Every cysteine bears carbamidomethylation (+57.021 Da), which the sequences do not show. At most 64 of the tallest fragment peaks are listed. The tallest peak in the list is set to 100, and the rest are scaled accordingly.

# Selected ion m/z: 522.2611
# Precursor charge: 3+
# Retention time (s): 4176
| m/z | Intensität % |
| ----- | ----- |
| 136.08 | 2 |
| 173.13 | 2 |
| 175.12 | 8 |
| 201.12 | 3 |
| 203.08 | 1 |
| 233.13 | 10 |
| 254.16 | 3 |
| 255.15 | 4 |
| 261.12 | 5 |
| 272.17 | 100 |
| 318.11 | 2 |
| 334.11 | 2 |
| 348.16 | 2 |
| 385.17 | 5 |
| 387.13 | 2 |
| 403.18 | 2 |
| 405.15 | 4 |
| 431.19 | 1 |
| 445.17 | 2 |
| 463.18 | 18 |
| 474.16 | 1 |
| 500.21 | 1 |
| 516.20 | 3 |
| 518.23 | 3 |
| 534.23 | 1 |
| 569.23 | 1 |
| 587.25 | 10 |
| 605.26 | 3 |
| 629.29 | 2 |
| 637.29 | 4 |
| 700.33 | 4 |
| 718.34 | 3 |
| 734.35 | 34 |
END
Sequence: LSLSDMAIPYSDPR (confidence 0.90)
Modifications: none | Theoretical neutral mass: 1563.7603 Da | Error: +0.8 ppm | Matched intensity: 86% | Cleavages seen: 6 of 13
Fragment ions: 175.12 y1, 272.17 y2, 637.29 y5, 734.35 y6, 201.12 b2, 718.34 b7, 254.16 y2-H2O, 255.15 y2-NH3, 629.29 b6-H2O, 700.33 b7-H2O, 173.13 a2, 203.08 int MA, 233.13 int PY-CO, 261.12 int PY, 318.11 int DMA, 334.11 int SDM, 348.16 int PYS, 405.15 int SDMA, 431.19 int DMAI, 463.18 int PYSD, 136.08 immonium Y

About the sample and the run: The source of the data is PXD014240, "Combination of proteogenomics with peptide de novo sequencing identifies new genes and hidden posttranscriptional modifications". Derived from Sordaria macrospora. Sample details: strain: R19027 (wild type); genotype: wild type; genome: PRJNA391581; material: mycelium; time: 7 days; medium: BMM liquid medium; method: trypsin digestion, pH 8. Protease: trypsin.